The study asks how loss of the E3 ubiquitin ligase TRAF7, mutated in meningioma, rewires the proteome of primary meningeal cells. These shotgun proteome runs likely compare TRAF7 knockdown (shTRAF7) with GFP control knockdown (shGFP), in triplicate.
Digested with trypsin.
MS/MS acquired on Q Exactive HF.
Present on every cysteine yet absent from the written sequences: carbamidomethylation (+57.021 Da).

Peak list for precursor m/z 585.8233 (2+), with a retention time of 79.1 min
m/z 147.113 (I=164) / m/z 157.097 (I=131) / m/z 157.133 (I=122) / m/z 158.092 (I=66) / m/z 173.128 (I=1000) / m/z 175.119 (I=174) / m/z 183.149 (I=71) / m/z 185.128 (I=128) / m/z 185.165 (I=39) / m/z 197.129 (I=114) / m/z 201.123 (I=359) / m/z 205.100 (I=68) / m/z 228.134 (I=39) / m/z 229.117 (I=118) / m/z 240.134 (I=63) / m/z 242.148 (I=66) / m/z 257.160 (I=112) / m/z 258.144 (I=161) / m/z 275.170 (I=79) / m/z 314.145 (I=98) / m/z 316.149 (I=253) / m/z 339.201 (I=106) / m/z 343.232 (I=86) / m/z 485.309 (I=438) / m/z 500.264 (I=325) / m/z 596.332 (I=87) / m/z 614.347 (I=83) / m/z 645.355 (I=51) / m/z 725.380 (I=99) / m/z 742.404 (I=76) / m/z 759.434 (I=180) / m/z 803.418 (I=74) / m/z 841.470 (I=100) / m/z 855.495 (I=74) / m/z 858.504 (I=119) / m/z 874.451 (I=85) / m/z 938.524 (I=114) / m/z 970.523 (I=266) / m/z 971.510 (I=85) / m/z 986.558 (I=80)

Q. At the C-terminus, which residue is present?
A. K, lysine.

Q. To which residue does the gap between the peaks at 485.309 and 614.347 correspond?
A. For a gap of 129.038, the match is glutamate (E), with residue mass 129.043.

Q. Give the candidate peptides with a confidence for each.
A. {"SIDLQEPLQK": 0.99}

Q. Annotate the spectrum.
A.
  147.113 y1
  275.170 y2
  485.309 y4
  614.347 y5
  742.404 y6
  855.495 y7
  970.523 y8
  201.123 b2
  316.149 b3
  257.160 y2-18
  258.144 y2-17
  596.332 y5-18
  725.380 y6-17
  173.128 a2
  229.117 internal ID
  242.148 internal LQ
  339.201 internal PLQ

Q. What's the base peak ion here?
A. m/z 173.128: a2, the first 2 residues (SI), charge 1+, minus CO.